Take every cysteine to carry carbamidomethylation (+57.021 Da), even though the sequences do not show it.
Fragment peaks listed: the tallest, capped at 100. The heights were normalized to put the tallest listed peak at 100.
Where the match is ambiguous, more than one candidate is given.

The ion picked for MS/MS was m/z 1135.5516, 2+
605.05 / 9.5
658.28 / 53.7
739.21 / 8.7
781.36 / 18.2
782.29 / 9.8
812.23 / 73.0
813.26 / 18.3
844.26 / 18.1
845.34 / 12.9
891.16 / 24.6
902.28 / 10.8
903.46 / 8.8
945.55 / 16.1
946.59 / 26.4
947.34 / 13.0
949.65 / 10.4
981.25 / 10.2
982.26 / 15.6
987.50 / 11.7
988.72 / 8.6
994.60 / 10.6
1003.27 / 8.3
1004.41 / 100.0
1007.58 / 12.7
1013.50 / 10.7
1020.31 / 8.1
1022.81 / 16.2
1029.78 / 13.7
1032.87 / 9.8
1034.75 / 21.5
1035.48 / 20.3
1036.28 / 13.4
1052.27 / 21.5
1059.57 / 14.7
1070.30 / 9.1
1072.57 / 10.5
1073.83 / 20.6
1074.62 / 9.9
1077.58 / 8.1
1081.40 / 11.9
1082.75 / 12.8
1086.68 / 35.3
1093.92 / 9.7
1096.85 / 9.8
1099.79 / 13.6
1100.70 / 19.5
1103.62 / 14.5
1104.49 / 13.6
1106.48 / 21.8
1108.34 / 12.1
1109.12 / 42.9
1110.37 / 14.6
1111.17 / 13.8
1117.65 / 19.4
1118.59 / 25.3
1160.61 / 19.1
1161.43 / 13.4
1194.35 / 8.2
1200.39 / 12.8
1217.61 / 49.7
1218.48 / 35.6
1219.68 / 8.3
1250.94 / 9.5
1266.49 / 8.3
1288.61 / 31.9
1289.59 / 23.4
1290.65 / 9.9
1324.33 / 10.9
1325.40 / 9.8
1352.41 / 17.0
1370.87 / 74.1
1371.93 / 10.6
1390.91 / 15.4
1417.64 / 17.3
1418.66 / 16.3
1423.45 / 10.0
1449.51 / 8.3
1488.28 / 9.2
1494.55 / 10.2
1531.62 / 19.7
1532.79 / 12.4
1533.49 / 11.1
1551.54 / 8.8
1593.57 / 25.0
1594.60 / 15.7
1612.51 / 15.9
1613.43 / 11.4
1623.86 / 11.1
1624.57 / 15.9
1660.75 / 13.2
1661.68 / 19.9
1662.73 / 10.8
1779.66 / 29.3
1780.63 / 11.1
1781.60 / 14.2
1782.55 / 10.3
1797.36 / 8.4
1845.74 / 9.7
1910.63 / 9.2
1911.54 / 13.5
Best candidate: YTCLAENEAGSQTSVGELIVK at M+1 (prob. 80%)
Peak annotations: 658.28 is y6+, 844.26 is y8+, 945.55 is y9+, 981.25 is b8+, 1052.27 is b9+, 1109.12 is b10+, 1160.61 is y11+, 1161.43 is y11+ isotope, 1217.61 is y12+, 1218.48 is y12+ isotope, 1288.61 is y13+, 1289.59 is y13+ isotope, 1324.33 is b12+, 1325.40 is b12+ isotope, 1417.64 is y14+, 1418.66 is y14+ isotope, 1494.55 is b14-H2O+, 1531.62 is y15+, 1532.79 is y15+ isotope, 1593.57 is b15-H2O+, 1660.75 is y16+, 1779.66 is b17-H2O+, 1910.63 is b18+

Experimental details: Proteolysis was carried out with trypsin. The experiment used CID for fragmentation. Fragment masses are of low resolution, good to about 0.5 m/z.